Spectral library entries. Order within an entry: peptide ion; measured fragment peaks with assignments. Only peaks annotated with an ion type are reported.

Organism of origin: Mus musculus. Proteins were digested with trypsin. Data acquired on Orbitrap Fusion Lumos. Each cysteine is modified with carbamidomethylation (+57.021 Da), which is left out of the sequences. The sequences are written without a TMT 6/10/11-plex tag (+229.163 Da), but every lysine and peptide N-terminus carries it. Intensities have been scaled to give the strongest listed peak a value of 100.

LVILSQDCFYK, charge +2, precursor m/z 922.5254
120.081 7 immonium F
136.076 9 immonium Y
230.171 100 whole tag
315.260 18 a1
343.255 37 b1
376.277 36 y1
442.324 27 b2
539.341 7 y2
555.409 15 b3
668.493 6 b4
846.441 5 y4
Confidence: 0.99

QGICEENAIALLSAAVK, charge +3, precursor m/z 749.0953
157.134 10 internal AI-CO
185.129 11 internal AI
186.087 8 internal NA
226.083 8 internal EN-H2O
230.171 98 whole tag
244.093 14 internal EN
376.277 100 y1
415.252 10 b2
475.345 38 y2
528.335 40 b3
546.383 44 y3
617.420 18 y4
688.367 27 b4
704.451 40 y5
817.406 26 b5
817.537 10 y6
946.449 20 b6
1060.493 22 b7
1131.530 73 b8
1244.615 9 b9
Confidence: 0.99

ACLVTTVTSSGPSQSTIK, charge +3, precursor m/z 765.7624
155.082 9 internal GP
157.097 9 internal PS-CO
173.129 10 internal VT-CO
185.092 15 internal PS
201.124 11 internal VT
230.171 100 whole tag
313.151 13 internal PSQ
376.276 95 y1
461.239 41 b2
489.361 51 y2
546.328 17 a3
574.323 93 b3
590.408 35 y3
673.391 89 b4
677.440 56 y4
756.427 17 b5-H2O
774.439 48 b5
805.500 11 y5
857.476 64 b6-H2O
875.486 43 b6
892.529 15 y6
956.545 14 b7-H2O
974.556 13 b7
989.584 22 y7
1046.606 14 y8
Confidence: 0.99

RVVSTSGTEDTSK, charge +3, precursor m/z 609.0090
230.171 100 whole tag
376.276 47 y1
458.775 13 b7²⁺
463.309 32 y2
500.294 13 b8-H2O²⁺
564.357 33 y3
567.382 9 b3-NH3
631.334 13 b10²⁺
654.416 8 b4-NH3
679.384 21 y4
790.414 9 y5-H2O
808.426 10 y5
916.539 7 b7
Confidence: 0.99